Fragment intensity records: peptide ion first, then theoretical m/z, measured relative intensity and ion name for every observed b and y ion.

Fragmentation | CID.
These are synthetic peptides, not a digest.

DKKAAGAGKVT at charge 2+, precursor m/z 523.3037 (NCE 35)
219.134 3 y2
244.129 4 b2
347.229 2 y3
372.224 4 b3
401.743 7 y9++
404.250 3 y4
414.240 19 b9++
443.261 4 b4
463.775 100 b10++
465.790 59 y10++
475.287 1 y5
514.298 31 b5
532.309 4 y6
571.320 3 b6
603.346 8 y7
642.357 4 b7
674.383 14 y8
699.378 3 b8
802.478 17 y9
827.473 9 b9

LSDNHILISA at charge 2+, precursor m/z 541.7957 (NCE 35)
177.087 33 y2
201.123 6 b2
290.171 17 y3
340.672 3 b6++
403.255 5 y4
430.193 2 b4
453.756 14 b8++
485.254 7 y9++
497.272 66 b9++
516.339 3 y5
567.252 4 b5
653.398 2 y6
680.336 9 b6
767.441 2 y7
793.420 35 b7
882.468 5 y8
906.504 100 b8
969.500 1 y9
993.536 1 b9

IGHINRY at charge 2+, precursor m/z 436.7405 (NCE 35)
182.081 3 y1
308.172 11 b3
338.182 4 y2
346.204 11 b6++
351.688 100 y5++
380.198 22 y6++
421.256 7 b4
452.225 14 y3
535.299 1 b5
565.309 19 y4
691.400 1 b6
702.368 2 y5
759.390 3 y6

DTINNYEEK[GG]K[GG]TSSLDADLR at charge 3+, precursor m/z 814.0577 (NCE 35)
237.637 3 y4++
288.203 42 y2
295.151 3 y5++
330.166 2 b3
395.209 3 y7++
403.230 5 y3
444.209 6 b4
474.267 15 y4
489.249 2 y9++
558.252 12 b5
589.294 29 y5
610.318 20 y10++
611.273 7 b9++
702.378 27 y6
721.315 22 b6
731.386 20 y11++
732.342 13 b10++
782.866 26 b11++
789.410 48 y7
795.908 62 y12++
826.382 5 b12++
850.358 5 b7
860.429 31 y13++
869.898 12 b13++
876.442 43 y8
926.440 8 b14++
941.961 44 y14++
977.490 37 y9
979.400 7 b8
983.953 11 b15++
998.982 21 y15++
1019.472 9 b16++
1056.004 100 y16++
1076.985 36 b17++
1112.546 26 y17++
1133.527 4 b18++
1163.069 4 y18++
1219.628 5 y10
1221.538 22 b9
1463.676 3 b10
1564.724 2 b11
1651.756 1 b12

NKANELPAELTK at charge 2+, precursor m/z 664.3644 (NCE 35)
243.145 13 b2
248.160 4 y2
314.182 13 b3
361.245 11 y3
428.225 5 b4
490.287 4 y4
557.268 13 b5
561.324 2 y5
591.312 4 b11++
607.343 20 y11++
658.377 58 y6
670.352 11 b6
767.405 1 b7
771.461 43 y7
838.442 3 b8
900.504 21 y8
967.484 13 b9
1014.547 73 y9
1080.568 11 b10
1085.584 100 y10
1181.616 9 b11